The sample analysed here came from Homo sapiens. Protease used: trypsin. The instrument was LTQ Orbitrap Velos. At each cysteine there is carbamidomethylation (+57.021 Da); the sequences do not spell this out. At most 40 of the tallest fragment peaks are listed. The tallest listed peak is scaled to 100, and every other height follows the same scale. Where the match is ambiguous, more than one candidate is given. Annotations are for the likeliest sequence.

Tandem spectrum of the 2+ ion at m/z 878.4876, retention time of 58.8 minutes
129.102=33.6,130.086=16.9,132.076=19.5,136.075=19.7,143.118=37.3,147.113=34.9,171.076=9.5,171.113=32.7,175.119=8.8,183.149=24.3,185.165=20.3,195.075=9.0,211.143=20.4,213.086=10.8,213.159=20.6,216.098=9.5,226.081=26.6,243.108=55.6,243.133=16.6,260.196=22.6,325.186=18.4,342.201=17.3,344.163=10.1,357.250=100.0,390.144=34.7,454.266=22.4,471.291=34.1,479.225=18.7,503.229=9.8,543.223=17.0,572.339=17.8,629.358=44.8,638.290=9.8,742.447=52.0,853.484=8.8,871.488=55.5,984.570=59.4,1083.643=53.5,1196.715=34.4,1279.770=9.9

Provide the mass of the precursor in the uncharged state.
Taking the proton mass 1.00728 off the m/z and then multiplying by 2 gives 1754.961 Da.

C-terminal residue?
Lysine (K)

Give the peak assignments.
mz,ion
357.25,y3
984.57,y9
243.11,NQ internal
871.49,y8
1083.64,y10
742.45,y7
629.36,y6
143.12,a2
147.11,y1
390.14,NQM(ox) internal
1196.72,y11
471.29,y4
129.10,y1-H2O
171.11,b2
183.15,PL-CO internal
260.20,y2
454.27,y4-NH3
213.16,IV internal
211.14,PL internal
185.17,IV-CO internal
325.19,NPL internal
572.34,y5
342.20,VIE internal
543.22,b5-NH3
130.09,y1-NH3
243.13,IE internal
503.23,LNQM(ox) internal
216.10,TN internal
853.48,y8-H2O

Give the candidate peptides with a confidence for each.
GLNQM(ox)IVIELGTNPLK (near certain)

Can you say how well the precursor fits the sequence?
theoretical_mz=878.4873; error=+0.3 ppm.

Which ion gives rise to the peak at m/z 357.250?
The peak at m/z 357.250 is y3: the last 3 residues (PLK), charge 1+.

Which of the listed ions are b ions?
b2.